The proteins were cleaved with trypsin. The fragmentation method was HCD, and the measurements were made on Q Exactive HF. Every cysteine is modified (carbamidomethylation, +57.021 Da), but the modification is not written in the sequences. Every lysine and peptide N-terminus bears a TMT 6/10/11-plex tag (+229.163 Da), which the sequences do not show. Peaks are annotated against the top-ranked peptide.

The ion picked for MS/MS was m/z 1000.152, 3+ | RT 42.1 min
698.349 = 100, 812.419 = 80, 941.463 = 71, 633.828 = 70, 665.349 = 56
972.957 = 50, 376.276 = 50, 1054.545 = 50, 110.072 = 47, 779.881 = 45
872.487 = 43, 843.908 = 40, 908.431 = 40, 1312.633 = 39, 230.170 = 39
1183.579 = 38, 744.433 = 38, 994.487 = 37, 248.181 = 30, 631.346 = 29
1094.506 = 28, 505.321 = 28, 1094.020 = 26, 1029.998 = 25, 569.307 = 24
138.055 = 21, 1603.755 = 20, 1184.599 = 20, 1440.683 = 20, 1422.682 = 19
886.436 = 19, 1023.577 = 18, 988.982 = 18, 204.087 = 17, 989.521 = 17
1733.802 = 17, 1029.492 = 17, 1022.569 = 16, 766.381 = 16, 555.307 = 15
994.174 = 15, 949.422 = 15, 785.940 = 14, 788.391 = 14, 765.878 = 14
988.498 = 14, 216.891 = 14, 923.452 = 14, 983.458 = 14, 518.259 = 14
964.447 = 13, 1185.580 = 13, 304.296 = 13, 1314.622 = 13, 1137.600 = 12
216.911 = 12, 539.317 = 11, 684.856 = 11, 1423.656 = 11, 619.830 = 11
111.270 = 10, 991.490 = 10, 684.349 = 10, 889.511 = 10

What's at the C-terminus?
It is lysine (K).

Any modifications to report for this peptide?
No modification to report.

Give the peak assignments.
| m/z | ion |
|---|---|
| 110.072 | H immonium |
| 230.170 | cleaved tag |
| 376.276 | y1 |
| 505.321 | y2 |
| 518.259 | b2 |
| 569.307 | b7++ |
| 631.346 | b3 |
| 633.828 | b8++ |
| 665.349 | y3 |
| 698.349 | b9++ |
| 744.433 | b4 |
| 779.881 | b10++ |
| 812.419 | y4 |
| 843.908 | b11++ |
| 872.487 | b5 |
| 908.431 | b12++ |
| 923.452 | y5-H2O |
| 941.463 | y5 |
| 964.447 | b13-NH3++ |
| 972.957 | b13++ |
| 1029.492 | b14++ |
| 1029.998 | b14++ iso1 |
| 1054.545 | y6 |
| 1094.020 | b15++ |
| 1137.600 | b7 |
| 1183.579 | y7 |
| 1312.633 | y8 |
| 1422.682 | y9-H2O |
| 1423.656 | y9-NH3 |
| 1440.683 | y9 |
| 1603.755 | y10 |

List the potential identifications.
CQLLQQHEEYQEELEFCEK
How sure: firm